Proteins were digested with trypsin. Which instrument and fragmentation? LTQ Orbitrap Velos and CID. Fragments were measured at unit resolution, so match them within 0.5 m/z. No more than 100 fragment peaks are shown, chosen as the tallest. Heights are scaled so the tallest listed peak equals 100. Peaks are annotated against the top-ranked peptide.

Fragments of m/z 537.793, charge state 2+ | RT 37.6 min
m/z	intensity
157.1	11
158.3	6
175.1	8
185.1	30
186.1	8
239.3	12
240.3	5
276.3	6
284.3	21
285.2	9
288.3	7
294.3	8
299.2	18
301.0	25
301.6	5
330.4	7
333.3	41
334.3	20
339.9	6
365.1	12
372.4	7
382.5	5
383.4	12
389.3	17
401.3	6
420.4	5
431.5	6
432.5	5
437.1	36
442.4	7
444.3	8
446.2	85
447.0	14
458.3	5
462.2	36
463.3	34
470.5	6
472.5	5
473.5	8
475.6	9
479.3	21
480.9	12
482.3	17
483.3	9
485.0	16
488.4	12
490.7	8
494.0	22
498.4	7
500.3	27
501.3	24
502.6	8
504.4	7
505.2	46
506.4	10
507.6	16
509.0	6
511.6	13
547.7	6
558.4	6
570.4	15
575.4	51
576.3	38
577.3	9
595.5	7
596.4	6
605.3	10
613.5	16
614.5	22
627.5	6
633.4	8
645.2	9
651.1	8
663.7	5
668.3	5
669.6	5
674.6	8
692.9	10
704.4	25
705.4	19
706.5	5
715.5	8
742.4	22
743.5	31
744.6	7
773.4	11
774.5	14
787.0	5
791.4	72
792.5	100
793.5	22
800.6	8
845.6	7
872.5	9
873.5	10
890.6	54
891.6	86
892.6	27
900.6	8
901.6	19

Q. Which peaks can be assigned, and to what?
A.
175.1 → y1 +R
276.3 → y2 +T
333.3 → y3 +G
462.2 → y4 +E
575.4 → y5 +I
704.4 → y6 +E
791.4 → y7 +S
890.6 → y8 +V
446.2 → y8 2+
185.1 → b2 +AI
284.3 → b3 +V
500.3 → b5 +SE
613.5 → b6 +I
742.4 → b7 +E
900.6 → b9 +GT
444.3 → y4-H2O
558.4 → y5-NH3
773.4 → y7-H2O
873.5 → y8-NH3
482.3 → b5-H2O
157.1 → a2 or y1-H2O
872.5 → y8-H2O or a9

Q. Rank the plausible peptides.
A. AIVSEIEGTR (prob. 0.99)